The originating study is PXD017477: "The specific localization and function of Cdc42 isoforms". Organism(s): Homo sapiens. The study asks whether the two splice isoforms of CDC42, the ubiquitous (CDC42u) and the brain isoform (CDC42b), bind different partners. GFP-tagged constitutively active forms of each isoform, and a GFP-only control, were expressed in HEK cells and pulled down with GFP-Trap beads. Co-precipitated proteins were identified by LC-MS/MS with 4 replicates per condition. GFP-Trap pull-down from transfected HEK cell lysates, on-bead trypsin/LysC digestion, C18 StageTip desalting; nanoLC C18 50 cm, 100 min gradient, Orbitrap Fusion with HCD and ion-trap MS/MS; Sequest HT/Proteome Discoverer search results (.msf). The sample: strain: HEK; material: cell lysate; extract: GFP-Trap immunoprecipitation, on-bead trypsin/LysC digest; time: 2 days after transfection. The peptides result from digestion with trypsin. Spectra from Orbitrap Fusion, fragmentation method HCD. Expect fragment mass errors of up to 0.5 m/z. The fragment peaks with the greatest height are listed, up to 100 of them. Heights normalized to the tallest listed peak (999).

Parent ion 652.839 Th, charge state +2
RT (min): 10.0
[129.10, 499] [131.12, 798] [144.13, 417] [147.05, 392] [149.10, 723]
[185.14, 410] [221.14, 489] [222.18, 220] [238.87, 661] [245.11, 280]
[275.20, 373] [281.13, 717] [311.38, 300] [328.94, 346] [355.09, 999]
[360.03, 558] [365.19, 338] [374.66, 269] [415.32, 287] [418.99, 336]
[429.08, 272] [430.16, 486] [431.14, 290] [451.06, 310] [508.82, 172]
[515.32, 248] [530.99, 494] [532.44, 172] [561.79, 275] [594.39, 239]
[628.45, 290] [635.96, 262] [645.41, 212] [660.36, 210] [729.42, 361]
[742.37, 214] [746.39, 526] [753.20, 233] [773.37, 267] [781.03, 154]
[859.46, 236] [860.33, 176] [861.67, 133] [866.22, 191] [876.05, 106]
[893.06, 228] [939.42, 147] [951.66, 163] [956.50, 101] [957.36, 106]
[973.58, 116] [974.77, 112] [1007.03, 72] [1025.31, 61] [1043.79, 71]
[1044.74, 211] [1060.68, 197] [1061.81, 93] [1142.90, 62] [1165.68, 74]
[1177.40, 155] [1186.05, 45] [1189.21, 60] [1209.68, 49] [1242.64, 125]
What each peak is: 147.05 = y(1)+ +K | 275.20 = y(2)+ +K | 532.44 = y(4)+ +QE | 645.41 = y(5)+ +L | 746.39 = y(6)+ +T | 859.46 = y(7)+ +L | 430.16 = y(7)++ | 973.58 = y(8)+ +N | 1060.68 = y(9)+ +S | 530.99 = y(9)++ | 245.11 = b(2)+ +ED | 660.36 = b(6)+ | 773.37 = b(7)+ +L | 129.10 = y(1)-H2O+ | 515.32 = y(4)-NH3+ | 956.50 = y(8)-NH3+ | 1043.79 = y(9)-NH3+ | 429.08 = b(4)-NH3+ | 1061.81 = y(9)+ iso1
Best candidate: EDSNLTLQEKK [99%]
Modified residues: none
Chemical formula: C54H93N15O22
Intensity explained: 29%
Bonds covered: 8 of 10
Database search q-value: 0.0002
Protein: Ras GTPase-activating-like protein IQGAP1 (IQGAP1, P46940)
Residues: 1446-1456
Order not shown by the fragments: E1-D2, Q8-E9